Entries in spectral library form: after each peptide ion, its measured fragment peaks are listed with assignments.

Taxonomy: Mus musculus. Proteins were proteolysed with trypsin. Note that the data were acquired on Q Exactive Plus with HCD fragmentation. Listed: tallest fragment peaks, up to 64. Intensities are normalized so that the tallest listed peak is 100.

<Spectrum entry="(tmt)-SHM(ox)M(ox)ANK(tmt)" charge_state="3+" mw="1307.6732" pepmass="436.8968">
<mass>102.055 110.071 112.087 136.075 158.092 167.081 173.149 175.118 176.159 188.159 199.648 213.636 227.633 230.169 231.079 245.180 247.196 247.644 248.180 250.167 258.680 262.207 263.191 269.152 289.207 301.151 302.173 310.670 314.192 317.201 322.033 323.017 330.233 338.181 342.670 358.227 364.217 370.022 374.669 376.274 383.217 394.231 403.702 412.703 415.565 419.296 420.050 420.207 426.265 454.260 473.290 477.255 487.270 490.317 516.353 537.296 561.354 577.271 577.780 578.774 606.299 644.392 688.342 817.383</mass>
<height>5 11 6 4 4 6 7 25 7 7 6 59 28 100 5 4 6 14 27 4 12 11 17 32 4 34 9 12 5 18 8 7 4 4 19 11 5 5 5 24 5 21 4 8 6 12 4 13 19 50 8 5 8 33 24 6 26 6 5 4 5 12 5 4</height>
<ion>"" "H immonium" "" "" "" "" "" "" "" "" "" "" "b2²⁺" "intact tag" "" "" "" "" "" "" "" "" "" "" "a1" "b3²⁺" "" "" "" "b1" "" "" "" "" "" "" "" "" "b4²⁺" "y1" "" "" "" "" "precursor-CH4SO³⁺" "" "" "" "a2" "b2" "y2-NH3" "" "" "y2" "" "b3-CH4SO" "y3" "" "" "" "" "y4-CH4SO" "" ""</ion>
</Spectrum>
Confidence in the match: 0.99